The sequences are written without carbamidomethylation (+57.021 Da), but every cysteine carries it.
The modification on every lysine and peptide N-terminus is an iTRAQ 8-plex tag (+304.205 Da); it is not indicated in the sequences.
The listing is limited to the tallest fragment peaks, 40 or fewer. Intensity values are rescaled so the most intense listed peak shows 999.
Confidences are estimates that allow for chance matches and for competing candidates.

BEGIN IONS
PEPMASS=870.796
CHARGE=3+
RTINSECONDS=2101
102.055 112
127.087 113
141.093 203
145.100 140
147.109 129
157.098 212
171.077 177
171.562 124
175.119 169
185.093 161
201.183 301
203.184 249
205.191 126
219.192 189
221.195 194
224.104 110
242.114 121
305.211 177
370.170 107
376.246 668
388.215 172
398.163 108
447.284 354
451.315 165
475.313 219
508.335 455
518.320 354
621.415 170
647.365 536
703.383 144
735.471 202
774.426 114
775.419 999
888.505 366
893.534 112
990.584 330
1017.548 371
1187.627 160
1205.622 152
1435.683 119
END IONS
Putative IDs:
  AAAEQLETSPSGSSPSANLGK 99%
PTMs: only the fixed ones
Chemical formula: C96[13C]14H184N30[15N]2O40
Calculated monoisotopic mass: 2609.3758 Da
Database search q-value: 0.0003
Protein's organism: Capra hircus
Neutral mass: 2609.366 Da
Assignments: imm. E = 102.055, int SP-CO = 157.098, int SP = 185.093, int PSG-H2O = 224.104, int PSG = 242.114, tag ion = 305.211, int PSAN = 370.170, b1 = 376.246, b2 = 447.284, y1 = 451.315, y2 = 508.335, b3 = 518.320, y3 = 621.415, b4 = 647.365, y12²⁺ = 703.383, y4 = 735.471, b5 = 775.419, b6 = 888.505, y6 = 893.534, y7 = 990.584, b7 = 1017.548, b9-H2O = 1187.627, b9 = 1205.622

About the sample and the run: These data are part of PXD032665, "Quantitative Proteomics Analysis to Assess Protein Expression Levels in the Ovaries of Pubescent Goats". Origin (species): Capra hircus. Sample conditions: strain: Anhui white goat; material: ovary; itraq mix: prepubertal and pubertal ovaries. Digestion: trypsin. Run on Q Exactive HF.